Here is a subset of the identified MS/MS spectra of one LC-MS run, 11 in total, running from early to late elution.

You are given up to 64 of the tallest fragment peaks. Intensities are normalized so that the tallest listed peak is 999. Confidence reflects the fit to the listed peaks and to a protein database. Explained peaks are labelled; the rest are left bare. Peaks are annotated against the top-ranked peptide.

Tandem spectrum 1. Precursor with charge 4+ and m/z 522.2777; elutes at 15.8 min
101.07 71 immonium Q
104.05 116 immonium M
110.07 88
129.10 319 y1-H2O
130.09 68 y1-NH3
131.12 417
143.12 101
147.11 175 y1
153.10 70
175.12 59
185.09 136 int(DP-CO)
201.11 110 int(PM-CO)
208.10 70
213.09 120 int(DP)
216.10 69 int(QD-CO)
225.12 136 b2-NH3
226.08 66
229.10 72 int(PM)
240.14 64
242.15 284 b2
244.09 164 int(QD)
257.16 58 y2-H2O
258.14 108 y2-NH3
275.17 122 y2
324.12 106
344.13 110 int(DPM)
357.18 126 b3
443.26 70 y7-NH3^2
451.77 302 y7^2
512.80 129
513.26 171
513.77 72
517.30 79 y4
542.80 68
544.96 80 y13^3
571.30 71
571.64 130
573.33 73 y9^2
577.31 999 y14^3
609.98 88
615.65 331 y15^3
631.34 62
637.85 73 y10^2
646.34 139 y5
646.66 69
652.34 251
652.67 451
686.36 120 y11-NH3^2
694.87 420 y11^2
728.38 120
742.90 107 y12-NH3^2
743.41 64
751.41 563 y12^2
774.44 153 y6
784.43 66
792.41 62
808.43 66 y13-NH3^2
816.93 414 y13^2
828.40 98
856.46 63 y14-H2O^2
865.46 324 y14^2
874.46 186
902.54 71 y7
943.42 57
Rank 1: LQDPMLNEKDKKELEQK
Probability correct: 99%
Other possibilities: n/a
Bond coverage: 13 of 16 | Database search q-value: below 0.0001 | Protein match: Outer membrane chaperone Skp (OmpH) (Amuc_0405, B2UND1) | Position in protein: 80-96

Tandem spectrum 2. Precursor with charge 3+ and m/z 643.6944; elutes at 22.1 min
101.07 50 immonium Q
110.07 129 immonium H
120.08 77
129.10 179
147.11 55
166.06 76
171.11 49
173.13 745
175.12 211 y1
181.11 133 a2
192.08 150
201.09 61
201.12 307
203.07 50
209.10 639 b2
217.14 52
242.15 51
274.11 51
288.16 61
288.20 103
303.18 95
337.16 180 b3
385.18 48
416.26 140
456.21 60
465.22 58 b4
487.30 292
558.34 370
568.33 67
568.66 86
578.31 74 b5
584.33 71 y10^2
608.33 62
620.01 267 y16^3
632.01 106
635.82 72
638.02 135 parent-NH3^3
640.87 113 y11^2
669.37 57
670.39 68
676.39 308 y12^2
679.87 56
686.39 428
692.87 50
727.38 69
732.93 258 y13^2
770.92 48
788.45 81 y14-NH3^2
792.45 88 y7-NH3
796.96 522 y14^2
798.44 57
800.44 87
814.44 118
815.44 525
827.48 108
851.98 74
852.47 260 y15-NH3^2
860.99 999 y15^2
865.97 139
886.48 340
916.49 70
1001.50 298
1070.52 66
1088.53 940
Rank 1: AHQQLALVQMPQGRPVR
Probability correct: 90%
Other possibilities: n/a
Bond coverage: 8 of 16 | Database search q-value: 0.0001 | Protein match: Thioesterase superfamily protein (Amuc_0568, B2UPC8) | Position in protein: 112-128

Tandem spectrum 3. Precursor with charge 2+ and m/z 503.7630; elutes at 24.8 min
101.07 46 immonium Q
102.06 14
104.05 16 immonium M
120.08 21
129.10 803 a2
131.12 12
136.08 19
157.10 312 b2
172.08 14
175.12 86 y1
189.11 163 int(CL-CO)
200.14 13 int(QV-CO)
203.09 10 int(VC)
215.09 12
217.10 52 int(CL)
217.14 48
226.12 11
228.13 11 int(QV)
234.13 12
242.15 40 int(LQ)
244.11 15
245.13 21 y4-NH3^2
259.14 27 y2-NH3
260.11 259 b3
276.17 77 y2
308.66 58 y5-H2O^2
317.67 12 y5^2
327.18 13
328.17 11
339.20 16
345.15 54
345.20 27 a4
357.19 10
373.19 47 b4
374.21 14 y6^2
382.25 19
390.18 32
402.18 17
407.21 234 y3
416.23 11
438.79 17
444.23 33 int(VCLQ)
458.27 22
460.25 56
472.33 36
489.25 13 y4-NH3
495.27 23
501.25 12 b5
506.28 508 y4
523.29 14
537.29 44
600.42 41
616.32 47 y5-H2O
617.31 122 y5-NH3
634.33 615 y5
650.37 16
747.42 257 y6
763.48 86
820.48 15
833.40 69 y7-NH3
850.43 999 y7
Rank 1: GVCLQVMTR
Probability correct: 99%
Other possibilities: n/a
Bond coverage: 7 of 8 | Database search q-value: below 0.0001 | Protein match: Small ribosomal subunit protein uS12 (rpsL, B2UMU4) | Position in protein: 32-40

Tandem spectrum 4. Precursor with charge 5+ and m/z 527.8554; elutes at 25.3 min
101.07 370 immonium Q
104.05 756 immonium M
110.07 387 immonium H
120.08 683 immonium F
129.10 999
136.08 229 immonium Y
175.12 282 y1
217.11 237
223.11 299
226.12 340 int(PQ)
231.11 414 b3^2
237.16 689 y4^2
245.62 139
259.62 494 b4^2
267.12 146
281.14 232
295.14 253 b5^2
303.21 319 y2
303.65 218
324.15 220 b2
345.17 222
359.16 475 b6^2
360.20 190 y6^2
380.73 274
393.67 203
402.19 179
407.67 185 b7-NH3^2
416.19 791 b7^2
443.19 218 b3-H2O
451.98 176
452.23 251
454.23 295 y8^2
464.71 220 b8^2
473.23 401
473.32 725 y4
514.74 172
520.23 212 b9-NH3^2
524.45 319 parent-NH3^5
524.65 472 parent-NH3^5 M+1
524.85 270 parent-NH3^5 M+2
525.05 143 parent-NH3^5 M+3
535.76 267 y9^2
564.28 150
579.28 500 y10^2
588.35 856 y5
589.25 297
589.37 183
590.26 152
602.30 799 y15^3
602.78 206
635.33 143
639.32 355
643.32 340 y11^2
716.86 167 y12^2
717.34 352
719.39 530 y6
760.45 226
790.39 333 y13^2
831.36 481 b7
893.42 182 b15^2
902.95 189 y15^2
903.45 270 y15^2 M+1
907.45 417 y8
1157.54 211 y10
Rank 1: HWHGAQNPQFFKSYGMMDGIKR
Probability correct: 99%
Other possibilities: n/a
Bond coverage: 19 of 21 | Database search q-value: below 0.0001 | Protein match: Sulfatase (Amuc_0451, B2UNH7) | Position in protein: 362-383

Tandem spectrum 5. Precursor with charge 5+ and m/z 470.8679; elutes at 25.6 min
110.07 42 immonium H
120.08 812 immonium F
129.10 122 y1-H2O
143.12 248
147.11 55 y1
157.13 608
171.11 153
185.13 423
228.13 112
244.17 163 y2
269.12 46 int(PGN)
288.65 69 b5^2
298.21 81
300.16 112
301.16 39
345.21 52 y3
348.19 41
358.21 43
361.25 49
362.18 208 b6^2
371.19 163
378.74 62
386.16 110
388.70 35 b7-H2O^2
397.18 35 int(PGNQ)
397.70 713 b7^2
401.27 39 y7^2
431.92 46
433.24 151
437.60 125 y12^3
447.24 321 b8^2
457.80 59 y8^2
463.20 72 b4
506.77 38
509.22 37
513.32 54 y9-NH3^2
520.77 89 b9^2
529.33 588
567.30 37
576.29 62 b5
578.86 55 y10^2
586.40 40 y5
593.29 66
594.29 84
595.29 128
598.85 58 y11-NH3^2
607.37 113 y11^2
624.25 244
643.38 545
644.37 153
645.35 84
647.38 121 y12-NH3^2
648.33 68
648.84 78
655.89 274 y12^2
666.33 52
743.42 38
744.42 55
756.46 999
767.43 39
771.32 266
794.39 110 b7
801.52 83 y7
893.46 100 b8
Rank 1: HTSHLFAVFPGNQISKLKTPK
Probability correct: 99%
Other possibilities: n/a
Bond coverage: 14 of 20 | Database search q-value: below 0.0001 | Protein match: Glycosyl hydrolase (Amuc_1120, B2UR61) | Position in protein: 613-633
Another precursor seems to contribute: ALLNPATLK/2 at m/z 470.80, with 185.13 is b2; 298.21 is b3; 361.25 is y3; 529.33 is y5; 643.38 is y6; 756.46 is y7

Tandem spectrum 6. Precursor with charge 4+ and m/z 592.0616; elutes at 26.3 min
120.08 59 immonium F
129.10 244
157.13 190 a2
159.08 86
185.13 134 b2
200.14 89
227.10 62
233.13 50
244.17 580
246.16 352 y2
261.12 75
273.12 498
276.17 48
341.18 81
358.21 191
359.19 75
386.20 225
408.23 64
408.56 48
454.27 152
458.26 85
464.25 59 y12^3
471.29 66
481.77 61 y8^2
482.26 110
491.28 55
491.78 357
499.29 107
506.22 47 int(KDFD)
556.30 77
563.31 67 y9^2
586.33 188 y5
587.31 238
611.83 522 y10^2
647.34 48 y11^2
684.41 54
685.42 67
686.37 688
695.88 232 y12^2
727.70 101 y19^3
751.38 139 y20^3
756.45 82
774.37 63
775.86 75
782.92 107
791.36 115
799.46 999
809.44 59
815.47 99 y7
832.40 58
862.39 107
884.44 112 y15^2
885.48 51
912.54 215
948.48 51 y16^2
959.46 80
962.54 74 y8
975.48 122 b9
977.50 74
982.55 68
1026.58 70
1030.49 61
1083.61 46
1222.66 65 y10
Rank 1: IAGEVKDFDPAPYFKTPKDAR
Probability correct: 99%
Other possibilities: n/a
Bond coverage: 12 of 20 | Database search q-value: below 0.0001 | Protein match: 3-oxoacyl-[acyl-carrier-protein] synthase 2 (Amuc_1327, B2UKM8) | Position in protein: 50-70
Another precursor seems to contribute: TGNILVEVDPK/2 at m/z 592.83, with 159.08 is b2; 244.17 is y2; 273.12 is b3; 359.19 is y3; 386.20 is b4; 458.26 is y4; 499.29 is b5; 587.31 is y5; 686.37 is y6; 799.46 is y7; 912.54 is y8; 1026.58 is y9; 1083.61 is y10

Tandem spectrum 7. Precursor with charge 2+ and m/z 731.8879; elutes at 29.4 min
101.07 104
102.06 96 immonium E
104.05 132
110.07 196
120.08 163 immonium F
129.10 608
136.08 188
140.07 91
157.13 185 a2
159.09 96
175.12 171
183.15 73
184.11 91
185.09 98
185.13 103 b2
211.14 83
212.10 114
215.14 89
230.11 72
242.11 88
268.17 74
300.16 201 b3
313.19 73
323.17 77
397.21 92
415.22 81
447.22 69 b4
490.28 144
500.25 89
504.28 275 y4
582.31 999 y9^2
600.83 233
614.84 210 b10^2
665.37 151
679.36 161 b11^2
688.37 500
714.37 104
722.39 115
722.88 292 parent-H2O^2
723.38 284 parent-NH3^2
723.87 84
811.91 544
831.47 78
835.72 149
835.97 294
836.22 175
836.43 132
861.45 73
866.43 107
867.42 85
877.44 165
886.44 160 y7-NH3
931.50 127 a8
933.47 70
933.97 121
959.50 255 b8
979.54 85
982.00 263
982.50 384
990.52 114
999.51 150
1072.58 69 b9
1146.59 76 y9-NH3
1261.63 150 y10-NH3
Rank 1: ALDFLNREIRES
Probability correct: 99%
Other possibilities: n/a
Bond coverage: 7 of 11 | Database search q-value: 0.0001 | Protein match: Uncharacterized protein (Amuc_0224, B2UMB8) | Position in protein: 182-193

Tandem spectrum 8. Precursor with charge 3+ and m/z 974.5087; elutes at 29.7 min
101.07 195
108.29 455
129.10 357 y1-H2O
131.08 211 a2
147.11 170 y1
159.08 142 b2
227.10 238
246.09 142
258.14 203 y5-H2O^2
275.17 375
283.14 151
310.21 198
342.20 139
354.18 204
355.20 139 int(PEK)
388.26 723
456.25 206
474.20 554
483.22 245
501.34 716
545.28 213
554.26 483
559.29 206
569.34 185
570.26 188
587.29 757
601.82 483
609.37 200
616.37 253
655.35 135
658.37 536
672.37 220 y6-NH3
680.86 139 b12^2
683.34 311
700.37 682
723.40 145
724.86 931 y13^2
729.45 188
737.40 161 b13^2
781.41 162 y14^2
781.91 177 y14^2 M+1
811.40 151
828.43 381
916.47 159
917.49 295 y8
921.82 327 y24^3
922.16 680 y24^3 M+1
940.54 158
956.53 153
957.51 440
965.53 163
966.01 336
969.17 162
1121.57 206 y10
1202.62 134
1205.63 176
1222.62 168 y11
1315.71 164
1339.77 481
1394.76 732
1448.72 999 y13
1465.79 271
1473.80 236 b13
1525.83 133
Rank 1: SAPEKNYKDTILLPETGFPMRGDLTK
Probability correct: 90%
Other possibilities: n/a
Bond coverage: 7 of 25 | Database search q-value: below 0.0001 | Protein match: Isoleucine--tRNA ligase (ileS, B2UM84) | Position in protein: 2-27

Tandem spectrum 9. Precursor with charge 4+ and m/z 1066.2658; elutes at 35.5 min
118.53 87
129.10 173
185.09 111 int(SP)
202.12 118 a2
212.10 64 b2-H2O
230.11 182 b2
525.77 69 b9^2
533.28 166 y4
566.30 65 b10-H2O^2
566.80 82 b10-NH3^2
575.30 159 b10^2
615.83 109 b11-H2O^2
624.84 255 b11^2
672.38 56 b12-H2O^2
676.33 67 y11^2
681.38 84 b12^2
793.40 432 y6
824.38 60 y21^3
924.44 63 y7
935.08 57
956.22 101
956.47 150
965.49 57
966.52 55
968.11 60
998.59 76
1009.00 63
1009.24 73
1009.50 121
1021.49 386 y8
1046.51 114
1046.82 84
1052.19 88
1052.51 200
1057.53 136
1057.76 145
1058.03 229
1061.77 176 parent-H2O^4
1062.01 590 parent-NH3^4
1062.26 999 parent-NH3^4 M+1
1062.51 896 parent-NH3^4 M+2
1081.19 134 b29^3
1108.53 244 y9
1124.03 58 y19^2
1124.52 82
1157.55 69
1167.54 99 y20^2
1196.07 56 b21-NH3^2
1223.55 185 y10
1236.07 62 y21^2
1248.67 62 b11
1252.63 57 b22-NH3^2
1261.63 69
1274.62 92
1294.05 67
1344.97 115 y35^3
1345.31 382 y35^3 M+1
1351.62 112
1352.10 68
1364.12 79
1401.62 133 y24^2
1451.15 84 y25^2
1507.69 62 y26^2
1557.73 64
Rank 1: QTPDQRPNIVVIVTDDHSYQTLGTCEKDSPMPYPNFR
Probability correct: 90%
Other possibilities: n/a
Bond coverage: 16 of 36 | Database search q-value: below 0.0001 | Protein match: Sulfatase (Amuc_1033, B2UQX4) | Position in protein: 26-62

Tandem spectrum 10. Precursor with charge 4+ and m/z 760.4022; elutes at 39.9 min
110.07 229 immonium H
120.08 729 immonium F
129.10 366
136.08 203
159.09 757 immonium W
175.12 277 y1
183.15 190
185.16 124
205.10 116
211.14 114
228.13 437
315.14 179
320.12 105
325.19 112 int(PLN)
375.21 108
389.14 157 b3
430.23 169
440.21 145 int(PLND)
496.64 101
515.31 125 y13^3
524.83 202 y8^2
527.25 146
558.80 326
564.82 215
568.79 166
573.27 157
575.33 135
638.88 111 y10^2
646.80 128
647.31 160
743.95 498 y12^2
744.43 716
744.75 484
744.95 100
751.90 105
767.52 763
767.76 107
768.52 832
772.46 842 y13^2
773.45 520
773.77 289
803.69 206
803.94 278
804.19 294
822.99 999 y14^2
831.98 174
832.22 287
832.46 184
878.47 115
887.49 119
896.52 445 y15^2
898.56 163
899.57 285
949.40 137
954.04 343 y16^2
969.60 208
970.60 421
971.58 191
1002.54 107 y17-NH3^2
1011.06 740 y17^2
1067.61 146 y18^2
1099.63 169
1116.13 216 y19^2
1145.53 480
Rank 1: SDWQGFSPLNDFTGPLLDNLKRHPKR
Probability correct: 90%
Other possibilities: n/a
Bond coverage: 12 of 25 | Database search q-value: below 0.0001 | Protein match: Phosphate acetyltransferase (Amuc_1428, B2UKX7) | Position in protein: 2-27

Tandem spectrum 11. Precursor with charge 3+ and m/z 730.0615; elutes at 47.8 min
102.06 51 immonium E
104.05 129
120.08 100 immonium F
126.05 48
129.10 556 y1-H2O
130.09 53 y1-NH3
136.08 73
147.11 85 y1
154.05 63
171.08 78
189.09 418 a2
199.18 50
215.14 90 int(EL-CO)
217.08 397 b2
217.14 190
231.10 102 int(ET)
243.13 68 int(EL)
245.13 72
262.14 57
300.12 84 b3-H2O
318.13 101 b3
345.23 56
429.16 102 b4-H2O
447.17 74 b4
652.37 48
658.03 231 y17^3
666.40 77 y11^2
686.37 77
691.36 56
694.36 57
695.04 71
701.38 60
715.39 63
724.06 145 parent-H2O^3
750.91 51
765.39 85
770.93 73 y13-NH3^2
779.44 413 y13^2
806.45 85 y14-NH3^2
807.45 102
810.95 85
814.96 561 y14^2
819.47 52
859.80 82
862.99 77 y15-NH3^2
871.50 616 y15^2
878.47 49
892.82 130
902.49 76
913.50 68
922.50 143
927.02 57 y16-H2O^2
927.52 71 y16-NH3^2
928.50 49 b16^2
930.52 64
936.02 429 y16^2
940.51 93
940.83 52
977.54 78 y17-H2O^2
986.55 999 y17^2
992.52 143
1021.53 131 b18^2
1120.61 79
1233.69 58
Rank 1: SETELAPEERLLRAIFGEK
Probability correct: 90%
Other possibilities: n/a
Bond coverage: 8 of 18 | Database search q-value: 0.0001 | Protein match: DNA-directed RNA polymerase subunit beta (rpoB, B2UQY2) | Position in protein: 839-857
Another precursor seems to contribute: MLVNTTDRAPALGYAILKNLAYADGLR/4 at m/z 730.90, with 245.13 is b2; 345.23 is y3; 694.36 is y6; 765.39 is y7; 878.47 is y8; 992.52 is y9; 1120.61 is y10; 1233.69 is y11

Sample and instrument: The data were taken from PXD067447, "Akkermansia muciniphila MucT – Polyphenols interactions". Sample: Akkermansia muciniphila ATCC BAA-835. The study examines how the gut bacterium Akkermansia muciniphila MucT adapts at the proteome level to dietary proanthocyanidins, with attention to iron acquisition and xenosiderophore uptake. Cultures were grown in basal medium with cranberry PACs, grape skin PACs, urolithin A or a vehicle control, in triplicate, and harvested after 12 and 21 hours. Sample conditions: strain: MucT (ATCC BAA-835); material: cells; medium: basal medium; treatment: vehicle control; time: 21 h. Digestion of the proteins employed trypsin. Acquired on Orbitrap Exploris 480 with HCD.